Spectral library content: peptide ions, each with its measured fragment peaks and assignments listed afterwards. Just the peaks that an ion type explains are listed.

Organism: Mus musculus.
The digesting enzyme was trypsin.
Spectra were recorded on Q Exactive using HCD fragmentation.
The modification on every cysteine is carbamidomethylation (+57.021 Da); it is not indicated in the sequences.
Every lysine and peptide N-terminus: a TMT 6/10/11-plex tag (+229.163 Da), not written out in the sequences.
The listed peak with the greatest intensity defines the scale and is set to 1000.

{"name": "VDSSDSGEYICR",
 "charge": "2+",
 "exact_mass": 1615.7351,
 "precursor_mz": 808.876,
 "peak_list": {"112.0873": [104, "imm(R-NH3)"],"133.0431": [77, "imm(C(cam))"],"136.0758": [330, "imm(Y)"],"158.0926": [115, "y1-NH3+"],"175.1191": [396, "y1+"],"230.1703": [1000, "whole tag"],"301.2437": [318, "a1+"],"318.1228": [242, "y2-NH3+"],"329.2388": [310, "b1+"],"431.2072": [52, "y3-NH3+"],"444.2657": [466, "b2+"],"611.2977": [201, "y4+"],"733.3563": [335, "b5+"],"820.3918": [55, "b6+"],"877.4110": [102, "b7+"],"884.3931": [417, "y7+"],"978.4534": [70, "a8+"],"1006.4531": [346, "b8+"],"1141.5175": [51, "a9+"],"1169.5186": [105, "b9+"],"1173.4850": [180, "y10+"],"1288.5135": [107, "y11+"]}}
Certainty: near certain, 99%

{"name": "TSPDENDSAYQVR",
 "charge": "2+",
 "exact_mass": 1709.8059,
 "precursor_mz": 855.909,
 "peak_list": {"136.0756": [377, "imm(Y)"],"158.0924": [173, "y1-NH3+"],"175.1191": [881, "y1+"],"230.1702": [971, "whole tag"],"303.2231": [337, "a1+"],"331.2173": [653, "b1+"],"390.2544": [85, "a2+"],"402.2464": [92, "y3+"],"418.2500": [468, "b2+"],"630.3312": [630, "b4+"],"723.3787": [1000, "y6+"],"847.3950": [114, "prec-NH3++"],"988.4435": [296, "b7+"],"1075.4813": [99, "b8+"],"1081.4929": [342, "y9+"]}}
Certainty: near certain, 99%